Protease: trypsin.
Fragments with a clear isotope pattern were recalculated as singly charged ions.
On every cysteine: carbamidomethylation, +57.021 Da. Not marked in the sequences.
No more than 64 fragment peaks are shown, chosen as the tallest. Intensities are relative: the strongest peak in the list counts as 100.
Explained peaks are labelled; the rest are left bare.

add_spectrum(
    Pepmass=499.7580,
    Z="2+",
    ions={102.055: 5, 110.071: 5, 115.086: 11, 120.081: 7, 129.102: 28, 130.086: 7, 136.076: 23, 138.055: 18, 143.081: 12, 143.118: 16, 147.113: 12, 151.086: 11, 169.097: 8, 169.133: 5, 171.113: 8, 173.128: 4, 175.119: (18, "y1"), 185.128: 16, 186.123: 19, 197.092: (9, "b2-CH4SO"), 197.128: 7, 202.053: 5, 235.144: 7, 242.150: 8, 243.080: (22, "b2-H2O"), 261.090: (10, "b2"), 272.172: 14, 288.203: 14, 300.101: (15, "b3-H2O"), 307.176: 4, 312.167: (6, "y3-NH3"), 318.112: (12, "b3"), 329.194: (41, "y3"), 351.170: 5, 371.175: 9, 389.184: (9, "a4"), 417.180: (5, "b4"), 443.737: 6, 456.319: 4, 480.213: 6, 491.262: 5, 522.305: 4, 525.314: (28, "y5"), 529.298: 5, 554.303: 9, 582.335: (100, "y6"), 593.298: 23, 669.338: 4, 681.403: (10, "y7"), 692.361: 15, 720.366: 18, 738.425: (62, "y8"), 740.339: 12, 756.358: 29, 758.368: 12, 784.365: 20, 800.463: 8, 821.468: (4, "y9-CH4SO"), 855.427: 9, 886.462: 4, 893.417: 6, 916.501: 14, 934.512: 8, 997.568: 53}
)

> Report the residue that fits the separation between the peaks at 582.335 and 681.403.
It works out to 99.068, which fits valine (V) (residue mass 99.068).

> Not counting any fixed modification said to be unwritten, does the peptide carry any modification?
Yes, as follows: acetylation on the N-terminus and oxidation on M2.

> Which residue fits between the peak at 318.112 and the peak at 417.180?
Subtraction gives 99.068, which matches the residue mass of valine (V) (99.068).

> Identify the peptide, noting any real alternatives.
(ac)-AM(ox)GVGPVPGR - strong